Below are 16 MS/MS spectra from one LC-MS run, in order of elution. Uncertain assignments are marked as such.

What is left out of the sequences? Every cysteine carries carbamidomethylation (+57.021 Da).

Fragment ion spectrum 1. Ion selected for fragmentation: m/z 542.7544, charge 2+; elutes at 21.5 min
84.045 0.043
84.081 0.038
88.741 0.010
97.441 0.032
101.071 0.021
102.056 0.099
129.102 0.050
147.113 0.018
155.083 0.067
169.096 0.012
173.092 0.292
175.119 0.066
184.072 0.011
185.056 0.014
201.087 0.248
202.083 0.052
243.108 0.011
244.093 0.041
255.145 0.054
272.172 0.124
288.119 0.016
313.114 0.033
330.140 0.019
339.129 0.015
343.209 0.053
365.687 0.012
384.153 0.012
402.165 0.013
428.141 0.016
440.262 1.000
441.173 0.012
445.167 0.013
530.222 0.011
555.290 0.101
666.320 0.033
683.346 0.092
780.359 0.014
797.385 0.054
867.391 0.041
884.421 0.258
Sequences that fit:
* AESNQDPAPR (very strong)
Precursor error: -0.2 ppm; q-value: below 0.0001; From protein: C-Jun-amino-terminal kinase-interacting protein 1 (Mapk8ip1, Q9WVI9); Species: Mus musculus
Fragment assignments:
84.045 imm E-H2O
101.071 imm Q
102.056 imm E
169.096 internal-PA
173.092 a2
175.119 y1
184.072 internal-SN-H2O
201.087 b2
202.083 internal-SN
243.108 internal-NQ
244.093 internal-QD
255.145 y2-NH3
272.172 y2
288.119 b3
330.140 internal-SNQ
343.209 y3
384.153 b4-H2O
402.165 b4
440.262 y4
445.167 internal-SNQD
530.222 b5
555.290 y5
666.320 y6-NH3
683.346 y6
780.359 y7-NH3
797.385 y7
867.391 y8-NH3
884.421 y8

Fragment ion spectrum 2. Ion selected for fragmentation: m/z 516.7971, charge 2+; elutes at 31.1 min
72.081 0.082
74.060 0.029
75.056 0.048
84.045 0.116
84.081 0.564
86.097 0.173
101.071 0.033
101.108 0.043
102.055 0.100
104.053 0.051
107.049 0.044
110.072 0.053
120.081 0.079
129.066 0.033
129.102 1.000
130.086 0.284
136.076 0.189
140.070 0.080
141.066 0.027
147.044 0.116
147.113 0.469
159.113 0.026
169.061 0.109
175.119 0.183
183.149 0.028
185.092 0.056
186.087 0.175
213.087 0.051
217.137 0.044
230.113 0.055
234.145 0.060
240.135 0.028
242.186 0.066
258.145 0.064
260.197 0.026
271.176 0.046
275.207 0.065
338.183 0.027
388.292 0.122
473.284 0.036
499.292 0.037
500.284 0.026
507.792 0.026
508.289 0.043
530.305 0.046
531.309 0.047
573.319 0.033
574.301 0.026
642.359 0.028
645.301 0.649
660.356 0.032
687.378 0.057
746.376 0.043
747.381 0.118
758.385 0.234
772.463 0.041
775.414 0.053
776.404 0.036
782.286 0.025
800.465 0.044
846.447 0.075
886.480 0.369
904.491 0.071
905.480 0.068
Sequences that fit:
* MLREDLKK (strong)
Precursor error: -0.1 ppm; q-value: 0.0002; From protein: Signal-induced proliferation-associated 1-like protein 1 (Sipa1l1, Q8C0T5); Species: Mus musculus
Fragment assignments:
84.045 imm E-H2O
84.081 imm K-NH3
86.097 imm L/I
101.108 imm K
102.055 imm E
104.053 imm M
129.102 y1-H2O
130.086 y1-NH3
147.113 y1
217.137 a2
275.207 y2
388.292 y3
507.792 parent-H2O^2+
645.301 b5
758.385 b6
886.480 b7

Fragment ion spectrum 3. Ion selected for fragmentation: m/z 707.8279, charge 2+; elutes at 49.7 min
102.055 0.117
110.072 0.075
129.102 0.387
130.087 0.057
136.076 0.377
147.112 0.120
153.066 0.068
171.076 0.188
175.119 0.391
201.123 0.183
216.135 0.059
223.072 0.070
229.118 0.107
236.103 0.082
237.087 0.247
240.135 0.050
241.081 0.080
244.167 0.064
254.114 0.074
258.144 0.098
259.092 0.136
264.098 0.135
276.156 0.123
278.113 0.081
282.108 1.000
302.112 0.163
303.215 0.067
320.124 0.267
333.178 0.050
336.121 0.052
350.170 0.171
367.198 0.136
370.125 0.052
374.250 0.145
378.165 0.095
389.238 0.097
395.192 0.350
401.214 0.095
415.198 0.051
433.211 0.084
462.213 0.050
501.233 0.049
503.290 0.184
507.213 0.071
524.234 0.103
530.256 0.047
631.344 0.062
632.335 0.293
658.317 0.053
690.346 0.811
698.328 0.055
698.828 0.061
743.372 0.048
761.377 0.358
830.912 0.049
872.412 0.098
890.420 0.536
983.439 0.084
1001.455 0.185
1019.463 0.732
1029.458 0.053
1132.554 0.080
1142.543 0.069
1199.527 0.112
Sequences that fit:
* SKSEMNYIEGEK (strong)
Precursor error: -2.4 ppm; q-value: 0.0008; From protein: Sorbin and SH3 domain-containing protein 1 (Sorbs1, Q62417); Species: Mus musculus
Fragment assignments:
102.055 imm E
129.102 y1-H2O
130.087 y1-NH3
136.076 imm Y
147.112 y1
216.135 b2
258.144 y2-H2O
276.156 y2
333.178 y3
462.213 y4
698.828 parent-H2O^2+
983.439 y8
1199.527 y10

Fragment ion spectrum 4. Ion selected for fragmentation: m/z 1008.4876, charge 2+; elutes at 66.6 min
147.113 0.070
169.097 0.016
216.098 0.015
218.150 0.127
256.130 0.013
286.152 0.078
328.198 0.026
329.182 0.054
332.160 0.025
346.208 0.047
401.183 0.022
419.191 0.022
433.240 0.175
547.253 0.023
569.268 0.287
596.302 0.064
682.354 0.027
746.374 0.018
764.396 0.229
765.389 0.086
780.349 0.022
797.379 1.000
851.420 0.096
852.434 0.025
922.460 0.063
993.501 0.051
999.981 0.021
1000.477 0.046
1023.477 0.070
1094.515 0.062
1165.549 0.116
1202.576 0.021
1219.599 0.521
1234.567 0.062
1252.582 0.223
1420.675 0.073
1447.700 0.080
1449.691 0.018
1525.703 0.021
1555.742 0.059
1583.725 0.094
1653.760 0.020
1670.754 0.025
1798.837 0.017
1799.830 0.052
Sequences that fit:
* REPADLDPEAASPAYSQAK (very strong)
Precursor error: +0.5 ppm; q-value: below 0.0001; From protein: Isoform 6 of Unconventional myosin-XVIIIa (Myo18a, Q9JMH9-6); Species: Mus musculus
Fragment assignments:
147.113 y1
169.097 internal-PA
216.098 internal-SQ
218.150 y2
256.130 internal-ASP
286.152 b2
328.198 y3-H2O
329.182 y3-NH3
332.160 internal-PAY
346.208 y3
419.191 internal-SPAY
433.240 y4
547.253 internal-PAYSQ
569.268 b5
596.302 y5
682.354 b6
746.374 y7-H2O
764.396 y7
780.349 b7-NH3
797.379 b7
851.420 y8
922.460 y9
993.501 y10
999.981 parent-NH3^2+
1000.477 parent-NH3^2+ isotope
1023.477 b9
1094.515 b10
1165.549 b11
1202.576 y12-NH3
1219.599 y12
1234.567 b12-H2O
1252.582 b12
1420.675 b14
1447.700 y14
1555.742 a15
1583.725 b15
1653.760 b16-NH3
1670.754 b16
1798.837 b17

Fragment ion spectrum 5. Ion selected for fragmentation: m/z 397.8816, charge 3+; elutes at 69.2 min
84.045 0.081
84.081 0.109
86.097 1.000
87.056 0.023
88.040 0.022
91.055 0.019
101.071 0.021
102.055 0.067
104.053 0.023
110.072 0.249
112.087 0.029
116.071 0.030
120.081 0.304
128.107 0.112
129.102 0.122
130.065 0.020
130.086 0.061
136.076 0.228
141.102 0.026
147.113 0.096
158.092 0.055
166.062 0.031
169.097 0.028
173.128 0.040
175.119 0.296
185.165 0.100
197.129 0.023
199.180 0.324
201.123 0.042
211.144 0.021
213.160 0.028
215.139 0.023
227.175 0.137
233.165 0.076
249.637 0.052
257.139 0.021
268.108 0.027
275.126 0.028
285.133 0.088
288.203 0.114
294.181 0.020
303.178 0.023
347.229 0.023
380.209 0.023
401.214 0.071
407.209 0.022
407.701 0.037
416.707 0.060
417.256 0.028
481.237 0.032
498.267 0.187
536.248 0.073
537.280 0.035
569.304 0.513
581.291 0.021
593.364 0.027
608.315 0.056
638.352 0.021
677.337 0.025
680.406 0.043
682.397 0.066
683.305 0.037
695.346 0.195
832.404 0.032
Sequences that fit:
* VLFHSASFQR (very strong)
Precursor error: +2.8 ppm; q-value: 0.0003; From protein: Myotubularin-related protein 13 (Sbf2, E9PXF8); Species: Mus musculus
Fragment assignments:
84.045 imm Q-NH3
86.097 imm L/I
101.071 imm Q
110.072 imm H
112.087 imm R-NH3
120.081 imm F
158.092 y1-NH3
175.119 y1
185.165 a2
213.160 b2
257.139 internal-FH-CO
285.133 internal-FH
303.178 y2
407.701 y7-H2O^2+
416.707 y7^2+
481.237 y8-H2O^2+
537.280 y4
608.315 y5
677.337 y6-H2O
695.346 y6
832.404 y7

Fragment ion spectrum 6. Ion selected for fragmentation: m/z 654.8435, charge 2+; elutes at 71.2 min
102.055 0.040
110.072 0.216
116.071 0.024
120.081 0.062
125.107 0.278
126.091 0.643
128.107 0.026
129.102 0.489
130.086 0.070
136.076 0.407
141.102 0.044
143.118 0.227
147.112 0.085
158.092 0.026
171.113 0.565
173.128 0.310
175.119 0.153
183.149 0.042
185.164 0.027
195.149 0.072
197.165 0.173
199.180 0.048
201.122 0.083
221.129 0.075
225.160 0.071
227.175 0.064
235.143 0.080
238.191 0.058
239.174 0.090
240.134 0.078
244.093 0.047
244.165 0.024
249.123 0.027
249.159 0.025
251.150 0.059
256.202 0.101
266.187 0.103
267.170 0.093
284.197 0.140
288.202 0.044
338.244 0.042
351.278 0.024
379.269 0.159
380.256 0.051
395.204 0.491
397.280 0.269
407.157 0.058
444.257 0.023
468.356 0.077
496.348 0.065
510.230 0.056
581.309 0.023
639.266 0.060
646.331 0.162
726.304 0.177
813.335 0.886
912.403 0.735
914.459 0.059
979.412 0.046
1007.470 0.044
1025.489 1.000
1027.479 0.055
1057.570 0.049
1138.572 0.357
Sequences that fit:
* GIIIETEGDHPK (strong)
Precursor error: +0.2 ppm; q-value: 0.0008; From protein: Sodium/calcium exchanger 3 (Slc8a3, S4R2P9); Species: Mus musculus
Fragment assignments:
102.055 imm E
110.072 imm H
129.102 y1-H2O
130.086 y1-NH3
143.118 a2
147.112 y1
171.113 b2
199.180 internal-II-CO
227.175 internal-II
244.165 y2
256.202 a3
266.187 b3-H2O
284.197 b3
379.269 b4-H2O
397.280 b4
646.331 parent-NH3^2+
912.403 y8
1007.470 y9-H2O
1025.489 y9
1138.572 y10

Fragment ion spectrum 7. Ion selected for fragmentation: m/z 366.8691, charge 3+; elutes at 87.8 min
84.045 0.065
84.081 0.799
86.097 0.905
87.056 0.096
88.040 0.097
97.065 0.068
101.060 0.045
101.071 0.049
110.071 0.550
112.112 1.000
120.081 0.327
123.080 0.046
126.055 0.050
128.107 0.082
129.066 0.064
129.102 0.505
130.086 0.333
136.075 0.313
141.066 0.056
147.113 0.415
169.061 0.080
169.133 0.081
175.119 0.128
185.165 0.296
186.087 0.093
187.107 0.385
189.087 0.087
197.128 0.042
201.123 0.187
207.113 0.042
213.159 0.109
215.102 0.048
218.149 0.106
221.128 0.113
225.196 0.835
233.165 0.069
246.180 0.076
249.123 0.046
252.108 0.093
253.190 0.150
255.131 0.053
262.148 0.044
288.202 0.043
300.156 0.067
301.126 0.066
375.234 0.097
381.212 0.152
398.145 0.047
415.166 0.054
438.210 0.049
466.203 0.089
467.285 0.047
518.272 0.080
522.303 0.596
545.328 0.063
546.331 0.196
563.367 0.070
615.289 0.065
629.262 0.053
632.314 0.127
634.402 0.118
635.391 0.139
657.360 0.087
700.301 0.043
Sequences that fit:
* SETFAFLKR (weak)
Fragment assignments:
84.045 imm E-H2O
84.081 imm K-NH3
86.097 imm L/I
120.081 imm F
175.119 y1
189.087 a2
546.331 y4-NH3
563.367 y4
634.402 y5

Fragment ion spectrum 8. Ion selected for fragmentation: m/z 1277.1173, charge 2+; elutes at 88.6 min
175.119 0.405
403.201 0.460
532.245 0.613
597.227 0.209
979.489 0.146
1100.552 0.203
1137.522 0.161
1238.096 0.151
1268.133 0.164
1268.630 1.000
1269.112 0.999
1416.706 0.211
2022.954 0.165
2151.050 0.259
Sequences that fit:
* SHENEAEALRGEIQSLKEENNR (strong)
Precursor error: -0.6 ppm; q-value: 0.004; From protein: Unconventional myosin-Va (Myo5a, Q99104); Species: Mus musculus
Fragment assignments:
175.119 y1
403.201 y3
532.245 y4
597.227 b5
1100.552 y19^2+
1137.522 b10
1268.133 parent-H2O^2+
1416.706 y12
2151.050 b19

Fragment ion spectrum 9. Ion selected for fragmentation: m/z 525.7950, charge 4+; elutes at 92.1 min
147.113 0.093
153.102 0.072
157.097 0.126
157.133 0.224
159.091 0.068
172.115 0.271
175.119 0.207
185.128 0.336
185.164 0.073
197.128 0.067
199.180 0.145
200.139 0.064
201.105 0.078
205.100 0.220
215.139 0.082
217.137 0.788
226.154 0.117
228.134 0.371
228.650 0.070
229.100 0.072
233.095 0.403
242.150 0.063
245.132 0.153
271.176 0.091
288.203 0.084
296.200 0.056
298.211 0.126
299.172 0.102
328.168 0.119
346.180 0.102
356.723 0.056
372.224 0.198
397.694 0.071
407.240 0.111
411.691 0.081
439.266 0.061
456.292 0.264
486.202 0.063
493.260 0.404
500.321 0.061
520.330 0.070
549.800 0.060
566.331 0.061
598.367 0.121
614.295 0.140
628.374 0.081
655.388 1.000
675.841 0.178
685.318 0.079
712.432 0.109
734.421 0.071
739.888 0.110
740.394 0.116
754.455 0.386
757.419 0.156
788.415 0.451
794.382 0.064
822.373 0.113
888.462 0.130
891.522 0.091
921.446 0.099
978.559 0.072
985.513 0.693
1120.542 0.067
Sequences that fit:
* GGLALLPKDEQSHVGAAPALR (very strong)
Precursor error: +1.0 ppm; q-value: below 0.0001; From protein: Capping protein inhibiting regulator of actin like (Cracdl, E9Q3M9); Species: Mus musculus
Fragment assignments:
175.119 y1
200.139 a3
228.134 b3
228.650 y4^2+
242.150 internal-GLA
271.176 y2-NH3
288.203 y2
298.211 internal-LAL
299.172 b4
439.266 y4-NH3
456.292 y4
598.367 y6
655.388 y7
675.841 y13^2+
685.318 internal-PKDEQS
739.888 y14^2+
740.394 y14^2+ isotope
754.455 y8
788.415 y15^2+
891.522 y9
Probably co-isolated: MLTMIPMEQKPGAK [z=3] - y1 147.113, b2 245.132, b3 346.180, y4 372.224, y5 500.321, y6 628.374, y7 757.419, y8 888.462, y9 985.513

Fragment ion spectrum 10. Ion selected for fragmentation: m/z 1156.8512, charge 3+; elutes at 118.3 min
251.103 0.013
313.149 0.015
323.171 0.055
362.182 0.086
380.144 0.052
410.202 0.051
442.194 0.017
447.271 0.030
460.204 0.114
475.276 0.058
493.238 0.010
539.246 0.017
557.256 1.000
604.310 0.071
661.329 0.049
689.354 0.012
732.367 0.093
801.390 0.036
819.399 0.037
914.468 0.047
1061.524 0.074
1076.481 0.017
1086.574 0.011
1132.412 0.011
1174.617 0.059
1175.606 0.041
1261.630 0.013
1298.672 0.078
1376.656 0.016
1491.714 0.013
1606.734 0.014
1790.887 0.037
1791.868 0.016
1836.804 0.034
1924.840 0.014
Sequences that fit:
* [Gln->pyro-Glu]-QLHIEGASLELSDDDTESKTSDVNDTQPPQSE (strong)
Precursor error: -0.5 ppm; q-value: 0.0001; From protein: Myosin-10 (Myh10, Q61879); Species: Mus musculus
Fragment assignments:
313.149 internal-PQS
323.171 internal-QPP
362.182 b3
410.202 b8^2+
442.194 y4-H2O
460.204 y4
539.246 y5-H2O
557.256 y5
604.310 b5
661.329 b6
732.367 b7
801.390 b8-H2O
819.399 b8
914.468 b9-H2O
1061.524 b10
1174.617 b11
1261.630 b12
1376.656 b13
1491.714 b14
1606.734 b15
1836.804 b17

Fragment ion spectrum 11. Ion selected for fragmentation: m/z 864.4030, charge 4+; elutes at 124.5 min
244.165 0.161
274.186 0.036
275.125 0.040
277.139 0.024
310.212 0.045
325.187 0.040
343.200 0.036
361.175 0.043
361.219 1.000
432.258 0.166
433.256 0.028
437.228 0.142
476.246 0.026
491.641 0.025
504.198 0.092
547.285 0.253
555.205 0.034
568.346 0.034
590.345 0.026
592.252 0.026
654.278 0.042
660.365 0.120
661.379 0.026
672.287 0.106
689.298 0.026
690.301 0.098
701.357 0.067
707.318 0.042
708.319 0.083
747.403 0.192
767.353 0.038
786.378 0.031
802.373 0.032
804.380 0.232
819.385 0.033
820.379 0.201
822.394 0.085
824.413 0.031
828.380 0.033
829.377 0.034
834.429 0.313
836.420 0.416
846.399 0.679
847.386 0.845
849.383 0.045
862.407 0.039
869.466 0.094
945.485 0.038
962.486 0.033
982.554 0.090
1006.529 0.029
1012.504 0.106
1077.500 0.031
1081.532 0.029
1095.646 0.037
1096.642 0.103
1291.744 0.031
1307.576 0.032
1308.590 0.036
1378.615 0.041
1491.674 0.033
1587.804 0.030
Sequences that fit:
* QTLNSTWQGTDLMHNHVLADDDQSSLDSLGR (strong)
Precursor error: -0.8 ppm; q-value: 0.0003; From protein: Rho guanine nucleotide exchange factor 7 (Arhgef7, Q9ES28); Species: Mus musculus
Fragment assignments:
325.187 b3-H2O
343.200 b3
432.258 y4
547.285 y5
654.278 y12^2+
660.365 y6
747.403 y7
834.429 y8
962.486 y9
1077.500 y10
1307.576 y12
1308.590 y12 isotope
1378.615 y13
1491.674 y14

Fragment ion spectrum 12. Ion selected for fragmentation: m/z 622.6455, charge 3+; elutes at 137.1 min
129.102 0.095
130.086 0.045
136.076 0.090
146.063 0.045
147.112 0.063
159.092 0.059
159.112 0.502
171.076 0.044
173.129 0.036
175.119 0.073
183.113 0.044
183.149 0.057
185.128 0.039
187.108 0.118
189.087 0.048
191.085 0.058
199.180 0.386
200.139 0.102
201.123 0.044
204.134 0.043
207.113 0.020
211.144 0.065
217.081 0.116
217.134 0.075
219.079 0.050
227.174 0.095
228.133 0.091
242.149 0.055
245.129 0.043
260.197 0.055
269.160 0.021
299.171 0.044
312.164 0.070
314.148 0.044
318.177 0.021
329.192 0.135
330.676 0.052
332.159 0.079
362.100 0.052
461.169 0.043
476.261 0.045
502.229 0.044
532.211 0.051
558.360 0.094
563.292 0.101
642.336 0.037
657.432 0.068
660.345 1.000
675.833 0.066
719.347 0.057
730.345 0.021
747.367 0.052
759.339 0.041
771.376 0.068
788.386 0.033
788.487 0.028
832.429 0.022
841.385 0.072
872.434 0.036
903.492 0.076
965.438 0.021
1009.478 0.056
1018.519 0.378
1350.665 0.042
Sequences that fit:
* MSPFSSTLNLQPSFPGR (strong)
Precursor error: +0.3 ppm; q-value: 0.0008; From protein: E3 ubiquitin-protein ligase TRIM9 (Trim9, Q8C7M3); Species: Mus musculus
Fragment assignments:
175.119 y1
191.085 a2
219.079 b2
312.164 y3-NH3
314.148 internal-SPF-H2O
329.192 y3
330.676 y6^2+
332.159 internal-SPF
476.261 y4
563.292 y5
642.336 y6-H2O
660.345 y6
771.376 y7-NH3
965.438 b9

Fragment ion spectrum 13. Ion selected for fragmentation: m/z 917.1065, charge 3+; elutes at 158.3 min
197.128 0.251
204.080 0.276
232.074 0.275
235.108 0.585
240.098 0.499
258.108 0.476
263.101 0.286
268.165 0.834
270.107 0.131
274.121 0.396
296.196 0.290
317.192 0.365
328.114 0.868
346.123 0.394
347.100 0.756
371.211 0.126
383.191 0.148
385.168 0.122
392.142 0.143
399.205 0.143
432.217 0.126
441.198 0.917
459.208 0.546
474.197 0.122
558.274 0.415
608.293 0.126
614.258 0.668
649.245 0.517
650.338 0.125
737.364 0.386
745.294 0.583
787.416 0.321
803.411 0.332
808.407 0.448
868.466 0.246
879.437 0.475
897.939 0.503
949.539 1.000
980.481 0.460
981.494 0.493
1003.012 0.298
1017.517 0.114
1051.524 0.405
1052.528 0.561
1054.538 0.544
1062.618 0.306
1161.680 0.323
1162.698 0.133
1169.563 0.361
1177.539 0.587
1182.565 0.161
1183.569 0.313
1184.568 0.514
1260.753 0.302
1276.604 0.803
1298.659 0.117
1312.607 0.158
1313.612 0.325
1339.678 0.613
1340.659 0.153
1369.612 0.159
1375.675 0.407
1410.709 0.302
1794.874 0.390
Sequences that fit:
* CADPGLMPLPDTAAGLDWSHLVDAAR (strong)
Precursor error: -0.8 ppm; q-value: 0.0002; From protein: Signal-induced proliferation-associated 1-like protein 2 (Sipa1l2, Q80TE4); Species: Mus musculus
Fragment assignments:
204.080 a2
232.074 b2
258.108 internal-DAA
268.165 internal-PGL
270.107 internal-DPG
317.192 y3
347.100 b3
383.191 internal-DPGL
385.168 internal-PDTA
399.205 internal-PGLM
432.217 y4
614.258 b6
745.294 b7
868.466 y8
897.939 y17^2+
1003.012 y19^2+
1054.538 y9
1169.563 y10
1339.678 y12
1410.709 y13
1794.874 y17

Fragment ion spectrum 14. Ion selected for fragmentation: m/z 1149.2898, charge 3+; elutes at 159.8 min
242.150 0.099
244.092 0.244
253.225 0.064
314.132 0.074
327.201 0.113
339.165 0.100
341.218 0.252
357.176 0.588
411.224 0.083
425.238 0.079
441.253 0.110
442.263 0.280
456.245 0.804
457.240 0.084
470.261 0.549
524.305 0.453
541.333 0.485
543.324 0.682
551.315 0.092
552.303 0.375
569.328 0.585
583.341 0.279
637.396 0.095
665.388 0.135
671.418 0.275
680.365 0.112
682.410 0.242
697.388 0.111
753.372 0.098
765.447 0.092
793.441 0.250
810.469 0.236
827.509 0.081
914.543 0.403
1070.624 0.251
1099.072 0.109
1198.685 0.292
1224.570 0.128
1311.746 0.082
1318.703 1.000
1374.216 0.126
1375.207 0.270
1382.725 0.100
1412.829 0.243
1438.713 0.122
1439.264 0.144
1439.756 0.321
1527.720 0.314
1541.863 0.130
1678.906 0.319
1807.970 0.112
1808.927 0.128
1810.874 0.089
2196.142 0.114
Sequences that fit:
* VLENILQPMIVSGMLEHETIQGVSGVKPTGLR (strong)
Precursor error: +0.1 ppm; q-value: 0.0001; From protein: Unconventional myosin-Va (Myo5a, Q99104); Species: Mus musculus
Fragment assignments:
242.150 internal-LQ
244.092 internal-EN
327.201 internal-KPT
339.165 internal-LEN-H2O
341.218 internal-NIL
357.176 internal-LEN
441.253 internal-PMIV
456.245 b4
470.261 internal-LENI
541.333 a5
543.324 y5
551.315 b5-H2O
552.303 b5-NH3
569.328 b5
665.388 b6-NH3
671.418 y6
682.410 b6
793.441 b7-NH3
810.469 b7
827.509 y8
914.543 y9
1070.624 y11
1198.685 y12
1318.703 y25^2+
1374.216 y26-NH3^2+
1382.725 y26^2+
1412.829 y14
1439.264 y27^2+
1439.756 y27^2+ isotope
1541.863 y15
1678.906 y16
1807.970 y17
2196.142 y21

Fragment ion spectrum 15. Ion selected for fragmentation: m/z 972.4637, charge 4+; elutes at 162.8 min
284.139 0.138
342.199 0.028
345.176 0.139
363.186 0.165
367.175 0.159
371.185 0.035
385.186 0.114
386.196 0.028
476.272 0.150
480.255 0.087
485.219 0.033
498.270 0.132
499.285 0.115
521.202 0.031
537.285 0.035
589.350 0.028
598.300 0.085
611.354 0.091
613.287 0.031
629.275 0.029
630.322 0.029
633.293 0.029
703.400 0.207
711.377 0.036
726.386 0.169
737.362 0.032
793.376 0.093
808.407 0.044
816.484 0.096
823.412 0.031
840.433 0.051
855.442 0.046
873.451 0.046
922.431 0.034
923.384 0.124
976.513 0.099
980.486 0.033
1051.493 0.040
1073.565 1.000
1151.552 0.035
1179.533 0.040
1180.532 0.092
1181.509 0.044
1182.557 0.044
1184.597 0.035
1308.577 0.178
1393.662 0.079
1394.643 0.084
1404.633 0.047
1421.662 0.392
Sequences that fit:
* LEQEEYMKEQIPWTLIDFYDNQPCINLIESK (strong)
Precursor error: -5.8 ppm; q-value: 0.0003; From protein: Unconventional myosin-Va (Myo5a, Q99104); Species: Mus musculus
Fragment assignments:
284.139 internal-PW
345.176 y3-H2O
363.186 y3
367.175 internal-PWT-H2O
371.185 b3
385.186 internal-PWT
476.272 y4
480.255 y8-NH3^2+
485.219 internal-PCIN
498.270 internal-IPWT
499.285 internal-KEQI
521.202 internal-YDNQ
537.285 y9^2+
589.350 y5
598.300 internal-PCINL
611.354 internal-PWTLI
629.275 b5
703.400 y6
726.386 internal-PWTLID
816.484 y7
923.384 b7
976.513 y8
1051.493 b8
1073.565 y9
1180.532 b9
1184.597 y10-NH3
1308.577 b10
1393.662 a11
1404.633 b11-NH3
1421.662 b11

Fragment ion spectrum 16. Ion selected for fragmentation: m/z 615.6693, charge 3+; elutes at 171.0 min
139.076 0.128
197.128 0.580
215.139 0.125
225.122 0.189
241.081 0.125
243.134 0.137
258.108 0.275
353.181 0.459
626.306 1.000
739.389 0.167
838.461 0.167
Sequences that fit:
* [Gln->pyro-Glu]-QIQELVEAIVLPMNHK (strong)
Precursor error: -0.3 ppm; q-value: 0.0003; From protein: 26S proteasome regulatory subunit 6A (Psmc3, O88685); Species: Mus musculus
Fragment assignments:
197.128 a2
215.139 internal-EL-CO
225.122 b2
243.134 internal-EL
258.108 internal-QE
353.181 b3
626.306 y5
739.389 y6
838.461 y7

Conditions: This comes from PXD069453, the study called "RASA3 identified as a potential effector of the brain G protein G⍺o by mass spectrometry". Organism of origin: Mus musculus. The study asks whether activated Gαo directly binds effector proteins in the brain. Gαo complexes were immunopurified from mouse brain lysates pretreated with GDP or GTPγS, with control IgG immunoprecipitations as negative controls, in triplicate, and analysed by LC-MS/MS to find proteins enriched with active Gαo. Recorded for this sample: material: whole brain lysate immunoprecipitate; treatment: control IgG IP; extract: gel plug in-gel tryptic digest. Digest: trypsin. MS instrument: Q Exactive Plus.